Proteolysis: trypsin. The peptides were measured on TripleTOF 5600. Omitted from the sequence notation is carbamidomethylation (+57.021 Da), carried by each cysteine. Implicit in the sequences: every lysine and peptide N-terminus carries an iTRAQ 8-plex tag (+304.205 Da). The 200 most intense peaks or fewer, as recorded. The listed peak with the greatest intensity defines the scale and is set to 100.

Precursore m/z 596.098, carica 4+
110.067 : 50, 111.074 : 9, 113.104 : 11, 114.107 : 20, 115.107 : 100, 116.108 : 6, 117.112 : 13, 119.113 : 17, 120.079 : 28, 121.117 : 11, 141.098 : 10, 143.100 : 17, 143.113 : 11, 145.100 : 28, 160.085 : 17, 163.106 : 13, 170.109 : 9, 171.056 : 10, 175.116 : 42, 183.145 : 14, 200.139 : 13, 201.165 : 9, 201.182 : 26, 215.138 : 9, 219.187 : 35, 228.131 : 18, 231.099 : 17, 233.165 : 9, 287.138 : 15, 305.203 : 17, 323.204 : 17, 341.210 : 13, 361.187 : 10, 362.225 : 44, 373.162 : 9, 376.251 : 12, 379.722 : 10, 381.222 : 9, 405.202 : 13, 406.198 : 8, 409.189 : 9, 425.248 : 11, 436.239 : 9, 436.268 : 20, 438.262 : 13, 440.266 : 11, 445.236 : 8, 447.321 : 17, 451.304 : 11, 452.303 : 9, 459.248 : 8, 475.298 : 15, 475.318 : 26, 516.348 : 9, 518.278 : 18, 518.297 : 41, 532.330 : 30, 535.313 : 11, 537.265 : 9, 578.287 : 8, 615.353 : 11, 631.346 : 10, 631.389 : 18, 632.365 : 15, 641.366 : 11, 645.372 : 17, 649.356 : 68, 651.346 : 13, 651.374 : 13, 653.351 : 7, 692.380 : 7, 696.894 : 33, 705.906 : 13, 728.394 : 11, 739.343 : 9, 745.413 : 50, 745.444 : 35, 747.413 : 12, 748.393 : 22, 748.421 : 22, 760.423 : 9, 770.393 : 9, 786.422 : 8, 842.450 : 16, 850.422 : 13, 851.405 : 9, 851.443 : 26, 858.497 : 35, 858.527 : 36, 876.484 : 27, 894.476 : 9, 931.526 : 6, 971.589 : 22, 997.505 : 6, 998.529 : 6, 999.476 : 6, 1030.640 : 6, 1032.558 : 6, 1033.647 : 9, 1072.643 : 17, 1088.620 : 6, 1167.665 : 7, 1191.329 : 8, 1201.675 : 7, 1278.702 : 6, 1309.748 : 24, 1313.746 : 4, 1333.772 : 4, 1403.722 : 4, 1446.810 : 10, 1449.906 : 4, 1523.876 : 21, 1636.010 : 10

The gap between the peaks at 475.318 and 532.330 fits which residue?
The gap amounts to 57.012; the matching residue is glycine (G) at residue mass 57.021.

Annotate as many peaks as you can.
175.116 -> y1 +R; 405.202 -> y3 +TE; 518.297 -> y4 +L; 631.389 -> y5 +I; 745.413 -> y6 +N; 858.497 -> y7 +I; 971.589 -> y8 +L; 1072.643 -> y9 +T; 475.318 -> b2 +GL; 532.330 -> b3 +G; 748.421 -> b5 +TD; 1309.748 -> b7 +EK; 705.906 -> b8(2+) +T; 1523.876 -> b9 +L; 287.138 -> y2-NH3; 728.394 -> y6-NH3; 696.894 -> b8-H2O(2+); 447.321 -> a2; 113.104 -> reporter ion; 114.107 -> reporter ion; 115.107 -> reporter ion; 116.108 -> reporter ion; 117.112 -> reporter ion; 119.113 -> reporter ion; 121.117 -> reporter ion

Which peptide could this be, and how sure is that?
GLGTDEKTLINILTER
Estimated probability: 98%

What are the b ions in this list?
b2, b3, b5, b7, b8 and b9.